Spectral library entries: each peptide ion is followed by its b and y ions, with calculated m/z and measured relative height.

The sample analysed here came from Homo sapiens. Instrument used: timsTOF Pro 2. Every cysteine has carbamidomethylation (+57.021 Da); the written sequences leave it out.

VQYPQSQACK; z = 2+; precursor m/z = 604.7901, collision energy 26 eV
228.1343,93 "b2"
391.1976,39 "b3"
593.2712,72 "y5"
721.3298,44 "y6"
818.3825,100 "y7"
902.4366,60 "b8"
981.4459,50 "y8"
1062.4673,50 "b9"

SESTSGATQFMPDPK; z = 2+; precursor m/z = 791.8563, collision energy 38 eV
304.1139,45 "b3"
359.1925,64 "y3"
405.1616,44 "b4"
456.2453,73 "y4"
492.1936,90 "b5"
587.2858,51 "y5"
620.2522,91 "b7"
721.2999,80 "b8"
734.3542,9 "y6"
849.3585,31 "b9"
862.4128,35 "y7"
963.4604,51 "y8"
996.4269,36 "b10"
1091.5190,100 "y10"
1127.4674,36 "b11"
1178.5510,61 "y11"
1279.5988,59 "y12"
1339.5471,41 "b13"
1366.6307,33 "y13"

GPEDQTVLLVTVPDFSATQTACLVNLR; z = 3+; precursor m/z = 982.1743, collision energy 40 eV
501.3144,33 "y4"
527.2096,26 "b5"
537.7899,75 "y9^2"
588.3137,100 "y10^2"
614.3984,54 "y5"
628.2573,18 "b6"
727.3257,49 "b7"
774.4291,20 "y6"
840.4098,48 "b8"
845.4662,42 "y7"
846.9223,60 "y15^2"
946.5139,12 "y8"
946.9803,42 "y17^2"
953.4938,30 "b9"
996.5146,32 "y18^2"
1052.5623,24 "b10"
1153.6100,22 "b11"
1175.6201,29 "y10"
1692.8374,45 "y15"